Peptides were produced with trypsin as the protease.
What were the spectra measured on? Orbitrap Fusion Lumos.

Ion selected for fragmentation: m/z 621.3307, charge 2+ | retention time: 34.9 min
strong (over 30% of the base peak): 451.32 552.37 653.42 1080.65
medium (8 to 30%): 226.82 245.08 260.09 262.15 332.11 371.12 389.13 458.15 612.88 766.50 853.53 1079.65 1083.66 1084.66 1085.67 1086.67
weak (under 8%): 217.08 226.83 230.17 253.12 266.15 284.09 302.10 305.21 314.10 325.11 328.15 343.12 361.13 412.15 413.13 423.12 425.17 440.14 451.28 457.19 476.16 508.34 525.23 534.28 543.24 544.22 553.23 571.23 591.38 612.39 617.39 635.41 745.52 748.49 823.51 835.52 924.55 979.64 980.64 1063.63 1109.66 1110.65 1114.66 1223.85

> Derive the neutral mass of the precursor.
The value is 1240.647 Da, the product of (m/z − 1.00728) and 2.

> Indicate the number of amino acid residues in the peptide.
Residues: 9.

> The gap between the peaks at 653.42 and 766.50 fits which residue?
With a residue mass of 113.08, leucine or isoleucine (L/I) matches the gap of 113.08.

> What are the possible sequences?
SGDESLTTK[TMTpro] (0.99)

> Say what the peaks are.
653.42 = y3; 552.37 = y2; 451.32 = y1; 260.09 = b3; 766.50 = y4; 853.53 = y5; 245.08 = int(DE); 371.12 = b4-H2O; 389.13 = b4; 332.11 = int(DES); 458.15 = b5-H2O; 314.10 = int(DES-H2O); 361.13 = a4; 476.16 = b5; 302.10 = int(GDE); 305.21 = tag ion; 217.08 = int(ES); 635.41 = y3-H2O; 571.23 = b6-H2O; 835.52 = y5-H2O; 748.49 = y4-H2O; 284.09 = int(GDE-H2O)

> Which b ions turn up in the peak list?
b3, b4 and b5.